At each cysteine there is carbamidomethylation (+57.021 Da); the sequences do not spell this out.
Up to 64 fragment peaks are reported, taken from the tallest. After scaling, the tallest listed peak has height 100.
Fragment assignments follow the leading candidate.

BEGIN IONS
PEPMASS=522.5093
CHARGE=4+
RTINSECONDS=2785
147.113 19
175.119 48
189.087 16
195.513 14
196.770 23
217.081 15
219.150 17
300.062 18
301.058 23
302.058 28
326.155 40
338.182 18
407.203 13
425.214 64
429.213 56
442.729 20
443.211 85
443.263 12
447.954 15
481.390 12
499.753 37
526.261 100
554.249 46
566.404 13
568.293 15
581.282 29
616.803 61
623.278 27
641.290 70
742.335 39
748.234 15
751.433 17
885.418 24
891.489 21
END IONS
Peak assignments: 175.119 y1, 189.087 int TS, 217.081 int TD, 326.155 b5^2, 338.182 y2, 407.203 y3-18, 425.214 y3, 443.211 b7^2, 499.753 b8^2, 526.261 y4, 554.249 b4, 581.282 b9^2, 616.803 b10^2, 623.278 y5-18, 641.290 y5, 742.335 y6, 885.418 b7
Possible peptides:
1. RHEMPPHIYAITDTSYR (prob. 99%)
Formula: C92H139N27O27S; Precursor error: +1.3 ppm; Intensity explained: 68%; Bond coverage: 12 of 16; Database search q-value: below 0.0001; Source protein: Myosin-9 (LOC127357124, A0A8C4IEE6); Residues whose order the peaks leave open: R1-M4, P6-H7

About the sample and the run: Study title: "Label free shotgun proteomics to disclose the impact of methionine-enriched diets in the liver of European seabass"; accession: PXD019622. This sample is of Dicentrarchus labrax origin. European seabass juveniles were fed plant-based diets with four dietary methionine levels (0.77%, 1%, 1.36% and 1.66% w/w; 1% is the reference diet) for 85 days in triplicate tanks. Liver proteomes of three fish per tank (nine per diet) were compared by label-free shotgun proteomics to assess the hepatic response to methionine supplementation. Experimental condition: material: liver; time: 85 days of feeding. Enzyme used for proteolysis: trypsin. The instrument used was Q Exactive.